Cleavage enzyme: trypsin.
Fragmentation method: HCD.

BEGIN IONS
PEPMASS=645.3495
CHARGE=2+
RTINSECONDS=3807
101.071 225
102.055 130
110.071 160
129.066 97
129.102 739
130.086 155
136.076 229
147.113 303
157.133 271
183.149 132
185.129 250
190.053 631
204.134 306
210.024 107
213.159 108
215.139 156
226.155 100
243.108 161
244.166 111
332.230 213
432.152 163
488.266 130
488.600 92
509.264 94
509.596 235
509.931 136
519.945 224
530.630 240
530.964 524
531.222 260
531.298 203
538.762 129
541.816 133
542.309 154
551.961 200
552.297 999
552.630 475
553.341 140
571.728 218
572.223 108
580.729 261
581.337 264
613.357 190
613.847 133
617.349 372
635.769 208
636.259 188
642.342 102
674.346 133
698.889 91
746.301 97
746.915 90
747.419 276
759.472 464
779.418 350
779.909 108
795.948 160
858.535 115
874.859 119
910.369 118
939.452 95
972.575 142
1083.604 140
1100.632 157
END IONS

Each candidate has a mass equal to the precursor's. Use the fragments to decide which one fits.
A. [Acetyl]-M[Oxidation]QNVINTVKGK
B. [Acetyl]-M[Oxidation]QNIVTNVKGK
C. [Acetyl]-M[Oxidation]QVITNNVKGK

The answer is A, [Acetyl]-M[Oxidation]QNVINTVKGK. Matches (b and y ions) = 10 for A, 8 for B and 6 for C.

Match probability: 0.99
Assignments:
- 129.102: y1-H2O
- 190.053: b1
- 759.472: y7
- 204.134: y2
- 147.113: y1
- 531.222: b4
- 101.071: Q immonium
- 332.230: y3
- 432.152: b3
- 1100.632: y10
- 130.086: y1-NH3
- 542.309: y10-NH3^2
- 972.575: y9
- 1083.604: y10-NH3
- 541.816: y10-H2O^2
- 858.535: y8